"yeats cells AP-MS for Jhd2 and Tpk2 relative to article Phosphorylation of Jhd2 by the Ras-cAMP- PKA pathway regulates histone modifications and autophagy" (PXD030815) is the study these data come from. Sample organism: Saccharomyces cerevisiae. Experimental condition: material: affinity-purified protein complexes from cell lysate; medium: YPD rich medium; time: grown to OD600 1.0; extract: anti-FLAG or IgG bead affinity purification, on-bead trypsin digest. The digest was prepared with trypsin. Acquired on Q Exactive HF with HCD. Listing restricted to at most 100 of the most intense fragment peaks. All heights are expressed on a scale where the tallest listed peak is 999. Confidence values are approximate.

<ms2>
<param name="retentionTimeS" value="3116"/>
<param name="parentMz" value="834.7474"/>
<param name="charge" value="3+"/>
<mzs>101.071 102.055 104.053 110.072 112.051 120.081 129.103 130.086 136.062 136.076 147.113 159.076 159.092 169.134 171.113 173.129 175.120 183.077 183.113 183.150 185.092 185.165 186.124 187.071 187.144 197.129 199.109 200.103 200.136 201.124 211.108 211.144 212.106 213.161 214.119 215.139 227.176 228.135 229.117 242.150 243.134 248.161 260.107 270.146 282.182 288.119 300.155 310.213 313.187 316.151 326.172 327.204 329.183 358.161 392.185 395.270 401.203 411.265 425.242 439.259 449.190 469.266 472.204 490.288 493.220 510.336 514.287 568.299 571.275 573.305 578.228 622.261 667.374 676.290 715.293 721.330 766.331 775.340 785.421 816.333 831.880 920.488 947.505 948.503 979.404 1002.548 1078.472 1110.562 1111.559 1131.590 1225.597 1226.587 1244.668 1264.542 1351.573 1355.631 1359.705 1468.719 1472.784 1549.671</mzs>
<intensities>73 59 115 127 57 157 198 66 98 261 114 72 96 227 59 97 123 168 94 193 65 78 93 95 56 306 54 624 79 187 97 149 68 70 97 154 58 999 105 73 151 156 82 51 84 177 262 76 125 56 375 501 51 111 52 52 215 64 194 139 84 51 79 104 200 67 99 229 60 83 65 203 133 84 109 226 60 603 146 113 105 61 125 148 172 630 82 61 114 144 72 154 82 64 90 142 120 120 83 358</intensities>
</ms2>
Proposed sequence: INVLTGELLPTSGEVYTHENC[Carbamidomethyl]R (99%)
Mods: carbamidomethylation on C21; Chemical formula: C107H172N30O37S; Calculated monoisotopic mass: 2501.2220 Da; Precursor error: -0.7 ppm; Explained intensity: 35%; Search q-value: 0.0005; Termini: one end was not made by the enzyme; Order not shown by the fragments: I1-N2, L4-L8, P10-T11, G13-E14, N20-C21
Matched peaks:
| m/z | ion |
|---|---|
| 102.055 | immonium E |
| 110.072 | immonium H |
| 136.076 | immonium Y |
| 175.120 | y1 |
| 200.136 | a2 |
| 211.108 | b2-NH3 |
| 228.135 | b2 |
| 288.119 | int TGE |
| 300.155 | int GEL |
| 327.204 | b3 |
| 392.185 | int EVY |
| 401.203 | int LTGE |
| 449.190 | y3 |
| 472.204 | int PTSGE |
| 571.275 | int PTSGEV |
| 578.228 | y4 |
| 676.290 | y11^2 |
| 715.293 | y5 |
| 766.331 | y13-H2O^2 |
| 775.340 | y13^2 |
| 816.333 | y6 |
| 831.880 | y14^2 |
| 979.404 | y7 |
| 1078.472 | y8 |
| 1264.542 | y10 |
| 1351.573 | y11 |
| 1549.671 | y13 |